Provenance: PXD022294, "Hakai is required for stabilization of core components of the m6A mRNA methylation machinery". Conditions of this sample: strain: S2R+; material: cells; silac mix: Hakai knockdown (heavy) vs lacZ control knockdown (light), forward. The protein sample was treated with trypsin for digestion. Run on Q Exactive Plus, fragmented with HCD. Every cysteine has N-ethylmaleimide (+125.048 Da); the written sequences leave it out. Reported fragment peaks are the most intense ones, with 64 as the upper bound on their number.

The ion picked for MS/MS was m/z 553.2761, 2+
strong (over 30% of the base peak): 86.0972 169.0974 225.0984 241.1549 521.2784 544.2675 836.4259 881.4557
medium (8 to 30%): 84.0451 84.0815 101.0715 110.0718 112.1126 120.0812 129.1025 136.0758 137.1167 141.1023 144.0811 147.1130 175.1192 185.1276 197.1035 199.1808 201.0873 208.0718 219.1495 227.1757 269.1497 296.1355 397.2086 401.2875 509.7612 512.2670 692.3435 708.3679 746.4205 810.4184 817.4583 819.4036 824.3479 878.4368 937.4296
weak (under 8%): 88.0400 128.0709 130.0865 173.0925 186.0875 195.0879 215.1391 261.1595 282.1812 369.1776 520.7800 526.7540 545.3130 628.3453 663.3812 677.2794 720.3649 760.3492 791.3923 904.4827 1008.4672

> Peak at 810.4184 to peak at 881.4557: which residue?
The interval measures 71.0373 and matches alanine (A), residue mass 71.0371.

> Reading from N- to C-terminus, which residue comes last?
The residue is arginine (R).

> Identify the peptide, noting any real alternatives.
SHAM(+15.99)FDLLR, 99%

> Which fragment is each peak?
86.0972 (imm. L/I), 88.0400 (imm. D), 110.0718 (imm. H), 120.0812 (imm. F), 175.1192 (y1), 197.1035 (a2), 225.0984 (b2), 296.1355 (b3), 401.2875 (y3), 509.7612 (y8^2), 521.2784 (precursor-CH4SO^2), 544.2675 (precursor-H2O^2), 663.3812 (y5), 746.4205 (y6-CH4SO), 810.4184 (y6), 817.4583 (y7-CH4SO), 881.4557 (y7)